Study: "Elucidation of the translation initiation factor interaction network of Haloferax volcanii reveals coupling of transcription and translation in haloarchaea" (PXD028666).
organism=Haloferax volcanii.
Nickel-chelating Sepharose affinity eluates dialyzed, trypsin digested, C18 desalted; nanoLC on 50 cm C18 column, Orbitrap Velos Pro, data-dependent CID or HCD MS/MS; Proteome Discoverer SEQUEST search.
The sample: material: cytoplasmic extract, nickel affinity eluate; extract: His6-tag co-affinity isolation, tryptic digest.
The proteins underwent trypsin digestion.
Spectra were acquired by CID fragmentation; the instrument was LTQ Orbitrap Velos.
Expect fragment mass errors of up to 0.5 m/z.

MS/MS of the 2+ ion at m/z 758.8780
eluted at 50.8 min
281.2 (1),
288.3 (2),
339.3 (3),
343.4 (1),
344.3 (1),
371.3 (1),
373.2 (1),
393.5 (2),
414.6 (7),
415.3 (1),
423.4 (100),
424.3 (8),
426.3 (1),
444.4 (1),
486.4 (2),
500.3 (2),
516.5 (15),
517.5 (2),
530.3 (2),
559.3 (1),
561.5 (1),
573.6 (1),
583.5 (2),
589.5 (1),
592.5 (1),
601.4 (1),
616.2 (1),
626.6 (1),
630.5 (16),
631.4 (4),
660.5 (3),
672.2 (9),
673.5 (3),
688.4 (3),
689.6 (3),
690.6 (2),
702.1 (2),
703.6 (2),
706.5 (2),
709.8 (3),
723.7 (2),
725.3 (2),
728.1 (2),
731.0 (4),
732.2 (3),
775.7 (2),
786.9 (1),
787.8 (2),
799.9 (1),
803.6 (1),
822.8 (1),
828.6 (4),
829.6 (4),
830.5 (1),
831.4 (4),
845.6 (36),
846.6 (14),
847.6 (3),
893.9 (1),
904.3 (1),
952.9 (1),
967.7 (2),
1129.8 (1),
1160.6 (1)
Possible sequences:
1. AADIDADPAAFRQR	0.90
Chemical formula: C64H101N21O22; Calculated mass: 1515.7430 Da; Bonds covered: 3 of 13; Source protein: Aspartate carbamoyltransferase (pyrB, A0A558G866); Species: Haloferax volcanii; Observed mass: 1515.741 Da; Order not shown by the fragments: A1-D3, I4-D5, A6-D7, P8-R14
Assignments:
| m/z | ion |
|---|---|
| 423.4 | y_7^2+ |
| 845.6 | y_7 |
| 630.5 | y_11^2+ |
| 516.5 | y_9^2+ |
| 846.6 | y_7 13C |
| 672.2 | b_7 |
| 660.5 | y_5-NH3 |